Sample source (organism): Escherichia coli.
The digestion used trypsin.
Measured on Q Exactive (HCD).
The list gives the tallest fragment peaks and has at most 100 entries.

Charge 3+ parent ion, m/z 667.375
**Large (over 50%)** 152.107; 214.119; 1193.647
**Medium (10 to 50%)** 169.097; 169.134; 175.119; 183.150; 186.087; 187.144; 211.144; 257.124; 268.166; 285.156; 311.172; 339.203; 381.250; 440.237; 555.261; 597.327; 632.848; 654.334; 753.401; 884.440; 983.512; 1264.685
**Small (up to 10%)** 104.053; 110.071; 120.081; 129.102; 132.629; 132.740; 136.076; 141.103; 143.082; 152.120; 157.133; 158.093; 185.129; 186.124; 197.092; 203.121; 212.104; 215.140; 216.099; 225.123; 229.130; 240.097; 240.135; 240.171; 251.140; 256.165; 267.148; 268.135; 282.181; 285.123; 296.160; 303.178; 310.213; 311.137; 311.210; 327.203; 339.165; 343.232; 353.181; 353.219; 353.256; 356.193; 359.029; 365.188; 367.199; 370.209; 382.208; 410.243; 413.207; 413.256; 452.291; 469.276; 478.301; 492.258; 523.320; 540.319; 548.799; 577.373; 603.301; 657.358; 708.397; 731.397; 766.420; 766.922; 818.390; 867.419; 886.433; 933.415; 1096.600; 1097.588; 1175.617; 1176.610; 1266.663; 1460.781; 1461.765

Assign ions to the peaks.
175.12: y(1) +R
303.18: y(2) +Q
440.24: y(3) +H
555.26: y(4) +D
654.33: y(5) +V
753.40: y(6) +V
884.44: y(7) +M
983.51: y(8) +V
492.26: y(8)²⁺
1096.60: y(9) +L
548.80: y(9)²⁺
1193.65: y(10) +P
597.33: y(10)²⁺
1264.69: y(11) +A
632.85: y(11)²⁺
766.42: y(13)²⁺ +AK[Crotonyl]
214.12: b(2) +VN
285.16: b(3) +A
356.19: b(4) +A
469.28: b(5) +L
540.32: b(6) +A
158.09: y(1)-NH3
867.42: y(7)-NH3
1176.61: y(10)-NH3
197.09: b(2)-NH3
267.15: b(3)-H2O
339.17: b(4)-NH3
186.12: a(2)
141.10: internal AP-CO
143.08: internal AA
157.13: internal AL-CO
169.10: internal AP
183.15: internal PL-CO
185.13: internal AL
186.09: internal NA
211.14: internal PL
240.17: internal AK[Crotonyl]-CO
256.17: internal AAL
257.12: internal NAA
268.17: internal AK[Crotonyl]
282.18: internal APL
310.21: internal PLV
327.20: internal AALA
339.20: internal AK[Crotonyl]A
370.21: internal NAAL
381.25: internal LAK[Crotonyl]
478.30: internal K[Crotonyl]APL
104.05: M immonium
110.07: H immonium
766.92: y(13)²⁺ iso1

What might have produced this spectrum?
VNAALAK[Crotonyl]APLVMVVDHQR (confident)

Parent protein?
NADH-quinone oxidoreductase subunit G (nuoG, Q8XCX2), residues 580 to 597.

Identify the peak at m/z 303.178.
The peak at m/z 303.178 is y(2): the last 2 residues (QR), charge 1+.

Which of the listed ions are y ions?
y1, y2, y3, y4, y5, y6, y7, y8, y9, y10, y11 and y13.

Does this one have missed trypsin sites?
Zero.